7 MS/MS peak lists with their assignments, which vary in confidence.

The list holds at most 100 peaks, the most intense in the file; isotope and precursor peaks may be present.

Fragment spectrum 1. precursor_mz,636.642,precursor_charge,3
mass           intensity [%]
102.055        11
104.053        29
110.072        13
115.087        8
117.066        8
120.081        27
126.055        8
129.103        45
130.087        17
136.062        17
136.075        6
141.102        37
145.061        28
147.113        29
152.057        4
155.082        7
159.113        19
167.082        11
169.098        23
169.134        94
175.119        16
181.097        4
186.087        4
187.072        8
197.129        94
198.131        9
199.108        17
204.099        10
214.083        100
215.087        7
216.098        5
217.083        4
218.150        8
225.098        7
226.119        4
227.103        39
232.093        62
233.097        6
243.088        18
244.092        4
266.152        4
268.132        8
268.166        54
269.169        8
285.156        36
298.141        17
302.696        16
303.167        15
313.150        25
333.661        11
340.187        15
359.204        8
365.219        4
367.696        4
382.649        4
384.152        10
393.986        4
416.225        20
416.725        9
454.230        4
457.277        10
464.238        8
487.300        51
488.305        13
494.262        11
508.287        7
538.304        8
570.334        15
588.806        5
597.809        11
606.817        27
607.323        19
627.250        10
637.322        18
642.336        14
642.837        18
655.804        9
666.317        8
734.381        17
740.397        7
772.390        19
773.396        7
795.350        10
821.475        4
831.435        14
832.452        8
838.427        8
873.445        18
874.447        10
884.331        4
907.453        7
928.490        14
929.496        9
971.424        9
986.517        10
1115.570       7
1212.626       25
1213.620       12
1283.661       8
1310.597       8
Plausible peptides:
- SGSVPVAPELTSDT(ph)PSRK 0.95
Chemical formula: C77H131N22O32P; Source protein: SAP domain-containing protein (NCU07731, Q7S8Q9); Residues: 186-203; Precursor neutral mass: 1906.904 Da; Order not fixed by the main ion series: S1-G2, V4-A7, P8-L10, T11-T14, P15-R17
Interpreted peaks: E immonium 102.055 | a2 117.066 | y1-H2O 129.103 | y1-NH3 130.087 | b2 145.061 | y1 147.113 | a3 204.099 | b3-H2O 214.083 | b3-H2O iso1 215.087 | b3 232.093 | b3 iso1 233.097 | internal PVA 268.166 | internal PVA iso1 269.169 | internal APE 298.141 | b4-H2O 313.150 | internal PEL 340.187 | internal PVAP 365.219 | y4 487.300 | y4 iso1 488.305 | internal PVAPE 494.262 | y5-H3PO4 570.334 | y11-H3PO4++ 606.817 | y11-H3PO4++ iso1 607.323 | y12-H3PO4++ 642.336 | y12-H3PO4++ iso1 642.837 | y11++ 655.804 | y14-H3PO4++ 740.397 | y7-H3PO4 772.390 | y7-H3PO4 iso1 773.396 | y8-H3PO4 873.445 | y8-H3PO4 iso1 874.447 | y8 971.424 | y10-H3PO4 1115.570 | y11-H3PO4 1212.626 | y11-H3PO4 iso1 1213.620 | y12-H3PO4 1283.661 | y11 1310.597

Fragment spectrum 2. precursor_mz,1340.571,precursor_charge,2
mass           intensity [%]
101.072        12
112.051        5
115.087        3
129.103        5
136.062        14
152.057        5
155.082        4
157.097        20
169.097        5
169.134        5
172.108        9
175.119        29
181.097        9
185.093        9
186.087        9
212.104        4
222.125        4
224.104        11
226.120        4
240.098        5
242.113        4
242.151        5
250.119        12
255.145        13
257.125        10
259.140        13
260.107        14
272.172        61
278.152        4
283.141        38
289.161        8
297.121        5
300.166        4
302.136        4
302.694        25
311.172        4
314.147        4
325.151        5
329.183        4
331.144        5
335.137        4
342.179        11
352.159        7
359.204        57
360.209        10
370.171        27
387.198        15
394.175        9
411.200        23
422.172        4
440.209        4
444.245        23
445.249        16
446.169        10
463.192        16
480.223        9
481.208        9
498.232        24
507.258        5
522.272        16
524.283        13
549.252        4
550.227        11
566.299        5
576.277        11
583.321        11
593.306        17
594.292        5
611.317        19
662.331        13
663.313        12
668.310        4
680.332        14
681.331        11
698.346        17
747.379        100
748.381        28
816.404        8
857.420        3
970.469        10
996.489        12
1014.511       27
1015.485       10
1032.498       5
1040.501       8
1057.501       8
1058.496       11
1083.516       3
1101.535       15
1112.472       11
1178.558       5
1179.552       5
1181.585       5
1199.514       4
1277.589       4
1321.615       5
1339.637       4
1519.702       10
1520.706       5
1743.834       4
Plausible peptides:
- SPGQQLSPTS(ph)PTGYSPTS(ph)PQYSPR 0.70
- SPGQQLSPT(ph)SPTGYSPTS(ph)PQYSPR 0.15
- SPGQQLSPTS(ph)PTGYS(ph)PTSPQYSPR 0.05
The fragments leave the site open.
Source protein: DNA-directed RNA polymerase subunit (NCU02103, Q7SDN0); Residues: 1716-1739; Precursor neutral mass: 2679.127 Da
Interpreted peaks for the first candidate: Q immonium 101.072 | internal PG 155.082 | a2 157.097 | y1 175.119 | b2 185.093 | internal GQ 186.087 | b3-H2O 224.104 | internal PQ 226.120 | b3 242.113 | internal QL 242.151 | y2-NH3 255.145 | internal QQ 257.125 | y2 272.172 | internal PGQ 283.141 | internal QLS-H2O 311.172 | internal GQQ 314.147 | internal QLS 329.183 | y3-NH3 342.179 | b4-H2O 352.159 | y3 359.204 | y3 iso1 360.209 | b4 370.171 | internal PGQQ 411.200 | b5-H2O 480.223 | b5-NH3 481.208 | b5 498.232 | y4 522.272 | internal PGQQL 524.283 | a6 583.321 | b6-H2O 593.306 | b6-NH3 594.292 | b6 611.317 | b7-H2O 680.332 | b7-H2O iso1 681.331 | b7 698.346 | y6 747.379 | y6 iso1 748.381 | y7-H3PO4 816.404 | y9-H3PO4 1014.511 | y10-H3PO4 1101.535 | y9 1112.472 | y10 1199.514 | y12-H3PO4 1321.615 | y14-H3PO4 1519.702 | y14-H3PO4 iso1 1520.706

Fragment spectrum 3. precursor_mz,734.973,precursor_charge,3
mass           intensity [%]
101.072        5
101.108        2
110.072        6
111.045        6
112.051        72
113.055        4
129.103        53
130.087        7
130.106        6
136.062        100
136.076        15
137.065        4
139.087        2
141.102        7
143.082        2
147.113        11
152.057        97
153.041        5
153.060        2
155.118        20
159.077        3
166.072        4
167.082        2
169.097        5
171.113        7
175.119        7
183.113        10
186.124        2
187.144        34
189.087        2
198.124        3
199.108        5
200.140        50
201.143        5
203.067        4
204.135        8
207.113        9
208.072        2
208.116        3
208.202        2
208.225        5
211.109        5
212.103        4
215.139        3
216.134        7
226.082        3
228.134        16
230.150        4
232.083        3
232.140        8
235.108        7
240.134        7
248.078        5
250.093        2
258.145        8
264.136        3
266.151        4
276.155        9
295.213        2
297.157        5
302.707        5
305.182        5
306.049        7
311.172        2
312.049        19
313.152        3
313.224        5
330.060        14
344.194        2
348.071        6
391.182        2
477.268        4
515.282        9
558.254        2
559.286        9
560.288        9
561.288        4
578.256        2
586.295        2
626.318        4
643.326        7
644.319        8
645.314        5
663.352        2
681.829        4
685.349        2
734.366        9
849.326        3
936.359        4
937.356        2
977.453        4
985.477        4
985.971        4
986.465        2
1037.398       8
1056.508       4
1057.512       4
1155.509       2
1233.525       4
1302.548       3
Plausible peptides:
- NLSTGDSKS(ph)PVTSNNDDDEK 0.85
- NLSTGDS(ph)KSPVTSNNDDDEK 0.05
- NLST(ph)GDSKSPVTSNNDDDEK 0.05
The fragments leave the site open.
Chemical formula: C83H136N25O43P; Source protein: DUF1754-domain-containing protein (NCU03774, Q1K7A6); Residues: 40-59; Precursor neutral mass: 2201.897 Da; Order not fixed by the main ion series: N1-L2, S3-S9, P10-V11, N14-D17
Interpreted peaks for the first candidate: K immonium 101.108 | y1-H2O 129.103 | y1-NH3 130.087 | y1-H2O iso1 130.106 | y1 147.113 | a2 200.140 | a2 iso1 201.143 | b2-NH3 211.109 | b2 228.134 | y2-H2O 258.145 | y2 276.155 | b3-H2O 297.157 | y3 391.182 | y7 849.326 | y8 936.359 | y8 iso1 937.356 | y9 1037.398 | y11 1233.525 | y12-H3PO4 1302.548

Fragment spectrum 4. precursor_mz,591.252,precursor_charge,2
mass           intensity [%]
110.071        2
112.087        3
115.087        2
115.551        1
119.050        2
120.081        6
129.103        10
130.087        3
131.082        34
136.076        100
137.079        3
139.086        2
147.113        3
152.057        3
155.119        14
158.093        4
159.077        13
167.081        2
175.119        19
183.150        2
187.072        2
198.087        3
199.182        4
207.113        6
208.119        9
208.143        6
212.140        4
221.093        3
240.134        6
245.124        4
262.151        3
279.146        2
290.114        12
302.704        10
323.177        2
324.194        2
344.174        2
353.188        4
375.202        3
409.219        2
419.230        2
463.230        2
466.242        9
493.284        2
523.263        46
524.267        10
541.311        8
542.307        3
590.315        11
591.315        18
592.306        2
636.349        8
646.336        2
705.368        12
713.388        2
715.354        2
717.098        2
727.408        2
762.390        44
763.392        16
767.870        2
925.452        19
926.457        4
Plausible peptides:
- SAYGS(ph)IGGFSR 0.99
Chemical formula: C48H73N14O19P; Source protein: Btz domain-containing protein (NCU04270, Q7RVU7); Residues: 385-395; Precursor neutral mass: 1180.489 Da; Order not fixed by the main ion series: S1-A2, Y3-S5
Interpreted peaks: R-NH3 immonium 112.087 | F immonium 120.081 | a2 131.082 | Y immonium 136.076 | Y immonium iso1 137.079 | y1-NH3 158.093 | b2 159.077 | y1 175.119 | internal YG 221.093 | y2-NH3 245.124 | y2 262.151 | y7-H3PO4++ 353.188 | internal IGGF 375.202 | y3 409.219 | y9-H3PO4++ 463.230 | y4 466.242 | y5 523.263 | y5 iso1 524.267 | y6 636.349 | y7-H3PO4 705.368 | y8-H3PO4 762.390 | y8-H3PO4 iso1 763.392 | y9-H3PO4 925.452 | y9-H3PO4 iso1 926.457

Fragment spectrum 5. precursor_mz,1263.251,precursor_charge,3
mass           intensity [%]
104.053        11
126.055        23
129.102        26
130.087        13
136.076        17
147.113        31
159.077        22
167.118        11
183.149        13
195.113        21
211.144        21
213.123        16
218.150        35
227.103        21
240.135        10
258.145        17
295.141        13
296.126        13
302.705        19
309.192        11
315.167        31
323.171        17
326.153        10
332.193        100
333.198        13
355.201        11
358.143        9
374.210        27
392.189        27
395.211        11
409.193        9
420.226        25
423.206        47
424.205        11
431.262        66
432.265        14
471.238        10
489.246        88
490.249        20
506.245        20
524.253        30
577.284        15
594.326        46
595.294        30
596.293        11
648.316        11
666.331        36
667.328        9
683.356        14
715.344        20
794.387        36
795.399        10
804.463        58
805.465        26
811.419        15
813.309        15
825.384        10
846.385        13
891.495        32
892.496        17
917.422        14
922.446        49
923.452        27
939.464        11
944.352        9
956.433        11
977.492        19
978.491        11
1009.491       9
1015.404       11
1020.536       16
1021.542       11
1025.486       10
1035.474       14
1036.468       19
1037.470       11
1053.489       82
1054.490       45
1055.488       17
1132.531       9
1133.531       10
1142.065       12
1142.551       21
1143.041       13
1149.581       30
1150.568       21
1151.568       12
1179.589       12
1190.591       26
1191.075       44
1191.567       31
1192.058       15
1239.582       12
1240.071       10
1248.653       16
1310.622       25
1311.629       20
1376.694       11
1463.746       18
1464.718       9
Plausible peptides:
- SAVPPPMTAAQQMPPPQS(ph)PEMASGAVEESPLYVNAK 0.99
Chemical formula: C161H256N41O56PS3; Source protein: Transcriptional activator HAP2 (NCU03033, Q7SGY4); Residues: 163-198; Precursor neutral mass: 3786.731 Da; Order not fixed by the main ion series: S1-A2, P5-Q12, P14-A22, G24-A25, P30-L31
Interpreted peaks: M immonium 104.053 | y1-H2O 129.102 | y1-NH3 130.087 | Y immonium 136.076 | y1 147.113 | b2 159.077 | y2 218.150 | b3-H2O 240.135 | b3 258.145 | y3-NH3 315.167 | internal PPQ 323.171 | internal PPM 326.153 | y3 332.193 | y3 iso1 333.198 | b4 355.201 | internal PEM 358.143 | internal PLY 374.210 | internal PPPQ 420.226 | internal PPPM 423.206 | internal PPPM iso1 424.205 | y4 431.262 | y4 iso1 432.265 | internal PPPMT 524.253 | y5 594.326 | internal PPPMTA 595.294 | internal PPPMTA iso1 596.293 | y7 804.463 | y7 iso1 805.465 | y8 891.495 | y8 iso1 892.496 | y9 1020.536 | y9 iso1 1021.542 | y22-H3PO4++ 1142.065 | y10 1149.581 | b12 1179.589 | y23-H3PO4++ 1190.591 | y23++ 1239.582 | y11 1248.653 | b13 1310.622 | b13 iso1 1311.629 | y13 1376.694 | y14 1463.746

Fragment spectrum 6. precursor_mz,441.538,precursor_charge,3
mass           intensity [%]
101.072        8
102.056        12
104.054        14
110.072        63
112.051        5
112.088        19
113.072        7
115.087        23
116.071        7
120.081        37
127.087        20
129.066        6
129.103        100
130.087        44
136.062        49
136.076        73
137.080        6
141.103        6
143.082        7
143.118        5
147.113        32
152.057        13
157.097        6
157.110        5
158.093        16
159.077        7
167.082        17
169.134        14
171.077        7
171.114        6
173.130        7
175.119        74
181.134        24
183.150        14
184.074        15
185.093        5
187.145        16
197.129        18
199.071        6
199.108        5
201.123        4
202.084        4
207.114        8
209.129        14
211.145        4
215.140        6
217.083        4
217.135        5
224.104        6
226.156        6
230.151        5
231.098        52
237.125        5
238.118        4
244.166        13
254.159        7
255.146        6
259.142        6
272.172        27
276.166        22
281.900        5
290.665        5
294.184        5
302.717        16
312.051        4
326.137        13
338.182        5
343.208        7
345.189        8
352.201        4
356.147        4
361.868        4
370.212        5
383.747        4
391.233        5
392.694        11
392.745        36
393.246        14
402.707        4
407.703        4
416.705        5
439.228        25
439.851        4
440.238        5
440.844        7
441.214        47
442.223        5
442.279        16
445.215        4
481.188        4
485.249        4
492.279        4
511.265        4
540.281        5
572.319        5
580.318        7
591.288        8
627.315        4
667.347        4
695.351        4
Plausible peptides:
- KTS(ph)ALDSTYTR 0.65
- KTSALDS(ph)TYTR 0.30
The fragments leave the site open.
Source protein: Sister chromatid separation protein (NCU09319, V5IPR1); Residues: 229-239; Precursor neutral mass: 1321.592 Da
Interpreted peaks for the first candidate: R-NH3 immonium 112.088 | Y immonium 136.076 | Y immonium iso1 137.080 | y1-H2O 157.110 | y1-NH3 158.093 | y1 175.119 | b2 230.151 | y2-NH3 259.142 | y2 276.166 | b4-H3PO4 370.212 | y3 439.228 | y4 540.281 | y5 627.315

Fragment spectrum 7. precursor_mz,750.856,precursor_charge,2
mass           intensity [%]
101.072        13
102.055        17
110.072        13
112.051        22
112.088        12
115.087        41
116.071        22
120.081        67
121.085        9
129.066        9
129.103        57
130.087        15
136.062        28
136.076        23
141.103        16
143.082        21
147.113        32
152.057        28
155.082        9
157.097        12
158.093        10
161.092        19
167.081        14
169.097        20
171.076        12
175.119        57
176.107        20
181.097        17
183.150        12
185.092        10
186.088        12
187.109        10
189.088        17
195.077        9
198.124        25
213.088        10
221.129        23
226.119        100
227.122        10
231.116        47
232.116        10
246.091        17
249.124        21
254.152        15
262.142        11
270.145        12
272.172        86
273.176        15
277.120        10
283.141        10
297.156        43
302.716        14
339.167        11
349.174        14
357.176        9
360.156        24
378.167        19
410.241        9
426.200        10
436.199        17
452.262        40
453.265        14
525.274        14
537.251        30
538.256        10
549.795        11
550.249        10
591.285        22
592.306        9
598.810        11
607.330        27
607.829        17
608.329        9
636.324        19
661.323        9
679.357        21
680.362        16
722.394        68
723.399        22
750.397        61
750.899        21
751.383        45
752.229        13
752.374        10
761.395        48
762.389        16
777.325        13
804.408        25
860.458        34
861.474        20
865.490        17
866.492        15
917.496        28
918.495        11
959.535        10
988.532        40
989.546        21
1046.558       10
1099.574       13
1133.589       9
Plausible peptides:
- SVT(ph)SSVVGLSNGSAR 0.50
- S(ph)VTSSVVGLSNGSAR 0.35
The fragments leave the site open.
Source protein: Mannosyl-oligosaccharide glucosidase (NCU01768, Q7RU87); Residues: 988-1002; Precursor neutral mass: 1499.697 Da
Interpreted peaks for the first candidate: R-NH3 immonium 112.088 | y1-NH3 158.093 | b2-H2O 169.097 | y1 175.119 | b2 187.109 | b3-H3PO4 270.145 | b4-H3PO4 357.176 | y6 591.285 | y8 761.395 | y9 860.458 | y10 959.535 | y11 1046.558 | y12 1133.589

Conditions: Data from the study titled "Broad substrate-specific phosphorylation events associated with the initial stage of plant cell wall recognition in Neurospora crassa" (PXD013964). This sample is of Neurospora crassa origin. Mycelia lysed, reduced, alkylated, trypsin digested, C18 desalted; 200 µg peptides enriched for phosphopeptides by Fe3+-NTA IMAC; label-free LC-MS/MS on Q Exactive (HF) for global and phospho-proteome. Proteolysis was carried out with trypsin.